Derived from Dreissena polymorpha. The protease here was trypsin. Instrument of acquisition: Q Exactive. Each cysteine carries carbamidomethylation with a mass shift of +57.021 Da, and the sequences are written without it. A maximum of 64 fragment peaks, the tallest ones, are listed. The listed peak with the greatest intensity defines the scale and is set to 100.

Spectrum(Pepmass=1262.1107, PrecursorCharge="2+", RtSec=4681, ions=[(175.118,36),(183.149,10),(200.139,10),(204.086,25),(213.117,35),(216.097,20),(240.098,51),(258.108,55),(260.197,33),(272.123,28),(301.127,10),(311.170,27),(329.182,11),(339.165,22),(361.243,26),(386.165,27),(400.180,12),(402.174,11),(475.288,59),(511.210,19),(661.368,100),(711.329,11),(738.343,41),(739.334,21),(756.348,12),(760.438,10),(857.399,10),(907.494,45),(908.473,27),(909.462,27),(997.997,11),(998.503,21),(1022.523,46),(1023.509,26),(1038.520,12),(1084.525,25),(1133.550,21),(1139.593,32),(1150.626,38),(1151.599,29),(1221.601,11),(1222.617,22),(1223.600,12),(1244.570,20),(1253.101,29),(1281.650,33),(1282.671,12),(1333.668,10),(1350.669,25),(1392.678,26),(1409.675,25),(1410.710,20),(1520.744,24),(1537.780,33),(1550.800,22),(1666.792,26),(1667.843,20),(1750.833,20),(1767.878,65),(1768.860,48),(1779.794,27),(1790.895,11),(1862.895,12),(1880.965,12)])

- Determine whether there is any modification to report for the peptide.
  Modifications to report: none.

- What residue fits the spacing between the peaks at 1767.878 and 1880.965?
  Delta = 113.087; match: leucine or isoleucine (L/I) (residue mass 113.084).

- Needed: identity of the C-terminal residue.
  Lysine, written K.

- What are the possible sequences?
  EQVGDNITEQQMKDFVWNTLK (0.99)

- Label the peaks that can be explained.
  661.368: y5 | 1767.878: y14 | 475.288: y4 | 258.108: b2 | 240.098: b2-H2O | 1022.523: y8 | 907.494: y7 | 738.343: b7-H2O | 1150.626: y9 | 1281.650: y10 | 1537.780: y12 | 260.197: y2 | 1253.101: p-H2O++ | 272.123: internal VGD | 386.165: internal EQQ | 361.243: y3 | 1392.678: y11-NH3 | 1520.744: y12-NH3 | 339.165: b3-H2O | 998.503: y16++ iso1 | 739.334: b7-NH3 | 1133.550: y19++ | 1750.833: y14-NH3 | 216.097: internal NT | 511.210: b5-H2O | 756.348: b7 | 1880.965: y15 | 400.180: internal QVGD | 1862.895: b16 | 997.997: y16++ | 402.174: internal WNT | 329.182: a3 | 301.127: internal WN | 760.438: y6 | 857.399: b8

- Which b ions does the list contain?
  b2, b7, b8 and b16.

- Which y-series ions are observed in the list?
  y2, y3, y4, y5, y6, y7, y8, y9, y10, y12, y14, y15, y16 and y19.

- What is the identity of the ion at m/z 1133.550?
  What appears at m/z 1133.550 is y19++, namely the last 19 residues (VGDNITEQQMKDFVWNTLK), charge 2+.

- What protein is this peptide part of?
  Citrate synthase (DPMN_018783, A0A9D4NHY0), residues 318 to 338; the same sequence is also encoded elsewhere (other genes: 2).